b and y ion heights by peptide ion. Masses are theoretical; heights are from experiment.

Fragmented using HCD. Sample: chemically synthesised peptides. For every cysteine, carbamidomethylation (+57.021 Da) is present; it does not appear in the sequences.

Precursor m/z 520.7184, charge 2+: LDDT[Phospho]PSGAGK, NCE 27
{"mz": 147.113, "i": 110} = y1+|{"mz": 204.134, "i": 140} = y2+|{"mz": 229.118, "i": 649} = b2+|{"mz": 275.171, "i": 40} = y3+|{"mz": 332.193, "i": 160} = y4+|{"mz": 344.145, "i": 200} = b3+|{"mz": 406.663, "i": 140} = y8++|{"mz": 419.225, "i": 90} = y5+|
{"mz": 464.176, "i": 120} = y9++|{"mz": 516.278, "i": 999} = y6+|{"mz": 525.159, "i": 120} = b4+|{"mz": 697.292, "i": 120} = y7+|{"mz": 812.319, "i": 749} = y8+|{"mz": 927.346, "i": 829} = y9+

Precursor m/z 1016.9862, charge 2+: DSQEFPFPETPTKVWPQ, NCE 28
{"mz": 147.076, "i": 80} = y1+|{"mz": 203.066, "i": 20} = b2+|{"mz": 244.129, "i": 999} = y2+|{"mz": 331.125, "i": 60} = b3+|{"mz": 430.208, "i": 160} = y3+|{"mz": 460.167, "i": 310} = b4+|{"mz": 591.811, "i": 70} = y10++|{"mz": 607.236, "i": 140} = b5+|
{"mz": 657.372, "i": 20} = y5+|{"mz": 704.289, "i": 40} = b6+|{"mz": 713.872, "i": 40} = y12++|{"mz": 787.406, "i": 50} = y13++|{"mz": 802.386, "i": 10} = b14++|{"mz": 851.357, "i": 50} = b7+|{"mz": 855.472, "i": 80} = y7+|{"mz": 895.425, "i": 30} = b15++|
{"mz": 956.520, "i": 50} = y8+|{"mz": 1178.500, "i": 10} = b10+|{"mz": 1182.615, "i": 180} = y10+|{"mz": 1329.684, "i": 20} = y11+|{"mz": 1426.737, "i": 150} = y12+

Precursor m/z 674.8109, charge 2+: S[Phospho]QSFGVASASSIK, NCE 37
{"mz": 147.113, "i": 549} = y1+|{"mz": 260.197, "i": 210} = y2+|{"mz": 296.064, "i": 170} = b2+|{"mz": 347.229, "i": 220} = y3+|{"mz": 383.096, "i": 70} = b3+|{"mz": 434.261, "i": 320} = y4+|{"mz": 505.298, "i": 180} = y5+|{"mz": 592.330, "i": 490} = y6+|
{"mz": 663.367, "i": 959} = y7+|{"mz": 762.436, "i": 250} = y8+|{"mz": 819.457, "i": 999} = y9+|{"mz": 966.525, "i": 390} = y10+|{"mz": 1053.557, "i": 240} = y11+

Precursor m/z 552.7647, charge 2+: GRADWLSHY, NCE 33
{"mz": 182.081, "i": 40} = y1+|{"mz": 214.130, "i": 30} = b2+|{"mz": 319.140, "i": 440} = y2+|{"mz": 350.182, "i": 20} = b6++|{"mz": 393.698, "i": 30} = b7++|{"mz": 400.194, "i": 340} = b4+|{"mz": 406.172, "i": 180} = y3+|{"mz": 462.228, "i": 210} = b8++|
{"mz": 519.256, "i": 30} = y4+|{"mz": 524.254, "i": 10} = y8++|{"mz": 586.273, "i": 230} = b5+|{"mz": 699.357, "i": 400} = b6+|{"mz": 705.336, "i": 60} = y5+|{"mz": 786.389, "i": 999} = b7+|{"mz": 820.362, "i": 10} = y6+|{"mz": 891.400, "i": 30} = y7+|
{"mz": 923.448, "i": 50} = b8+

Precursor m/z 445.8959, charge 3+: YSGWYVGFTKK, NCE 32
{"mz": 147.113, "i": 140} = y1+|{"mz": 251.103, "i": 105} = b2+|{"mz": 262.166, "i": 35} = y4++|{"mz": 275.208, "i": 175} = y2+|{"mz": 290.676, "i": 53} = y5++|{"mz": 308.124, "i": 35} = b3+|{"mz": 340.211, "i": 18} = y6++|{"mz": 376.255, "i": 228} = y3+|
{"mz": 421.742, "i": 53} = y7++|{"mz": 494.203, "i": 175} = b4+|{"mz": 514.782, "i": 53} = y8++|{"mz": 523.324, "i": 123} = y4+|{"mz": 543.293, "i": 53} = y9++|{"mz": 580.345, "i": 999} = y5+|{"mz": 586.809, "i": 70} = y10++|{"mz": 657.267, "i": 105} = b5+|
{"mz": 679.414, "i": 456} = y6+|{"mz": 842.477, "i": 438} = y7+|{"mz": 1028.556, "i": 18} = y8+

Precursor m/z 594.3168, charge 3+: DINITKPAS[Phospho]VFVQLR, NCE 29
{"mz": 175.119, "i": 70} = y1+|{"mz": 229.118, "i": 529} = b2+|{"mz": 331.703, "i": 70} = y5++|{"mz": 343.161, "i": 519} = b3+|{"mz": 416.262, "i": 230} = y3+|{"mz": 456.245, "i": 70} = b4+|{"mz": 515.330, "i": 240} = y4+|{"mz": 548.781, "i": 300} = y9++|
{"mz": 557.293, "i": 50} = b5+|{"mz": 612.829, "i": 240} = y10++|{"mz": 662.398, "i": 340} = y5+|{"mz": 663.352, "i": 589} = y11++|{"mz": 719.895, "i": 340} = y12++|{"mz": 761.467, "i": 60} = y6+|{"mz": 776.916, "i": 999} = y13++|{"mz": 928.465, "i": 80} = y7+|
{"mz": 1096.555, "i": 490} = y9+